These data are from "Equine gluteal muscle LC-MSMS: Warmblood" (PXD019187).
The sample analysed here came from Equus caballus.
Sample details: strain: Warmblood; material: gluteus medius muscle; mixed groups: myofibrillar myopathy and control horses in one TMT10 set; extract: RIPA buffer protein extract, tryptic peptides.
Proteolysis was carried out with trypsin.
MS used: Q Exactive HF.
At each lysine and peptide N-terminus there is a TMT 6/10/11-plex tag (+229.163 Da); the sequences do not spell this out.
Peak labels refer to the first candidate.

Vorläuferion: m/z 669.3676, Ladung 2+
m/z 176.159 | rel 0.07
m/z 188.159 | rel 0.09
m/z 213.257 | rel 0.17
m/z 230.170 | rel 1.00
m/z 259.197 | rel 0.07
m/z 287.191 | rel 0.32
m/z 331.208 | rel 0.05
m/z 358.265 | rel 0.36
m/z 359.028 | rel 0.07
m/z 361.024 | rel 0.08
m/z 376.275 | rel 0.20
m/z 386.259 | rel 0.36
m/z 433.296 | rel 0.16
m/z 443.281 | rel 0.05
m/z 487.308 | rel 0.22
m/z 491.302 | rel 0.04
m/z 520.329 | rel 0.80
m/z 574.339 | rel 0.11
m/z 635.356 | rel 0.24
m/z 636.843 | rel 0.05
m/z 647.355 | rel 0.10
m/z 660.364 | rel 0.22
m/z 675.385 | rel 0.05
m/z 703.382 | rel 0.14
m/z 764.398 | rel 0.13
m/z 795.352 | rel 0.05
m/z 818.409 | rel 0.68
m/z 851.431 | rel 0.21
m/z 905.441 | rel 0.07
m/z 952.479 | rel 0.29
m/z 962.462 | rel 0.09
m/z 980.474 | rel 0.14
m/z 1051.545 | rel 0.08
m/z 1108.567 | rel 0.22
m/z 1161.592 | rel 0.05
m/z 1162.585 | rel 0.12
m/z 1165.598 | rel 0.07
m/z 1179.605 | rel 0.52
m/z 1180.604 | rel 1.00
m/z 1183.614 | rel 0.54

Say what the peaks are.
y1 at 376.275 | y2 at 433.296 | y3 at 520.329 | y4 at 635.356 | y5 at 764.398 | y6 at 851.431 | y7 at 952.479 | y8 at 1051.545 | b1 at 287.191 | b2 at 386.259 | b3 at 487.308 | b4 at 574.339 | b5 at 703.382 | b6 at 818.409 | b7 at 905.441 | b8 at 962.462 | a1 at 259.197 | a2 at 358.265 | a5 at 675.385 | p-H2O²⁺ at 660.364 | intact tag at 230.170

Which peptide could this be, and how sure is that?
GVTSEDSGK
ID confidence: 0.99